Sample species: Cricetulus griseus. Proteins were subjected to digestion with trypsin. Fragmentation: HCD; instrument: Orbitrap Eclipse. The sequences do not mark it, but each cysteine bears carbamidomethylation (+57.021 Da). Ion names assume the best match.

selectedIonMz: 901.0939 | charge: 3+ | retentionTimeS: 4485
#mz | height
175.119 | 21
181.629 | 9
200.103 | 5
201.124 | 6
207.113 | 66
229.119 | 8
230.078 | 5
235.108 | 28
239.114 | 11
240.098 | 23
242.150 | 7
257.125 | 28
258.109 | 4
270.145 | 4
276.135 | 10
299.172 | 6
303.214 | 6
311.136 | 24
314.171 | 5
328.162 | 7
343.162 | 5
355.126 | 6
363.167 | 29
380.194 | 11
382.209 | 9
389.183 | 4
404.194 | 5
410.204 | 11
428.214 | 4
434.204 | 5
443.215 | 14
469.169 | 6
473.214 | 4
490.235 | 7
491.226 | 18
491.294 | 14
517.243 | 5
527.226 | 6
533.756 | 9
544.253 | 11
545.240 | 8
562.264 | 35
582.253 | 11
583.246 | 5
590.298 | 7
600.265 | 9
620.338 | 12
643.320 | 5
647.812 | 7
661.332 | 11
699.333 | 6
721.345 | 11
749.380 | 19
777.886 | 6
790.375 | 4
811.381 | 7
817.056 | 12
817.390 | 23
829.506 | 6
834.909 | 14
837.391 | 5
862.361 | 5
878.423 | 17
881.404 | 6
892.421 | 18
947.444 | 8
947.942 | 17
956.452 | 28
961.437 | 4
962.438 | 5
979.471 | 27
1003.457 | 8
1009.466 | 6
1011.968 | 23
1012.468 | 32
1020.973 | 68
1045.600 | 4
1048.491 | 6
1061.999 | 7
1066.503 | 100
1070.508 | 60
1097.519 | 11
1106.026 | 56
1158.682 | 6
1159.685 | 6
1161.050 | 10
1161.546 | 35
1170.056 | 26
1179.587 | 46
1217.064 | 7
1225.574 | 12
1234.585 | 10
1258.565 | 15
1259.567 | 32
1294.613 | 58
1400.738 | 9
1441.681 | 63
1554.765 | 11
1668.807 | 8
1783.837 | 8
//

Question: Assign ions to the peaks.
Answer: {"175.119": "y1", "200.103": "int. QA", "201.124": "int. IS", "207.113": "a2", "229.119": "int. VE", "230.078": "int. DN", "235.108": "b2", "240.098": "int. EQ-H2O", "257.125": "int. QQ", "258.109": "int. EQ", "276.135": "int. FQ", "299.172": "int. QAV", "303.214": "y2", "328.162": "int. QQA", "343.162": "int. DNL", "363.167": "b3", "404.194": "int. FQQ", "428.214": "int. QAVE", "473.214": "b4-H2O", "490.235": "y8²⁺", "491.226": "b4", "491.294": "y4", "533.756": "y9²⁺", "544.253": "b5-H2O", "545.240": "b5-NH3", "562.264": "b5", "590.298": "y10²⁺", "620.338": "y5", "643.320": "b6-H2O", "647.812": "y11²⁺", "661.332": "b6", "721.345": "y12²⁺", "749.380": "y6", "777.886": "y13²⁺", "790.375": "b7", "834.909": "y14²⁺", "878.423": "y7", "892.421": "y15²⁺", "947.444": "y16-H2O²⁺", "947.942": "y16-NH3²⁺", "956.452": "y16²⁺", "962.438": "y8-NH3", "979.471": "y8", "1011.968": "y17-H2O²⁺", "1012.468": "y17-NH3²⁺", "1020.973": "y17²⁺", "1048.491": "y9-H2O", "1061.999": "y18-NH3²⁺", "1066.503": "y9", "1070.508": "y18²⁺", "1097.519": "y19-NH3²⁺", "1106.026": "y19²⁺", "1161.050": "y20-H2O²⁺", "1161.546": "y20-NH3²⁺", "1170.056": "y20²⁺", "1179.587": "y10", "1225.574": "y21-NH3²⁺", "1294.613": "y11", "1441.681": "y12", "1554.765": "y13", "1668.807": "y14", "1783.837": "y15"}

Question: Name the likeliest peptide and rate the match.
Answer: SFQQAVEQDNLFDISTEEESTKR
Match confidence: very strong

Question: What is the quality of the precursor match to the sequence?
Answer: m/z (calc) = 901.0911; error = +3.1 ppm.

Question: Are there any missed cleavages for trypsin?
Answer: Yes; the enzyme missed 1, after K22.

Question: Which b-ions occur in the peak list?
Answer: b2, b3, b4, b5, b6 and b7.

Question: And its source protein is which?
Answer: Protein RRP5 homolog (Pdcd11, A0A061IFF9), residues 22 to 44 (not unique: other genes encoding it, 2).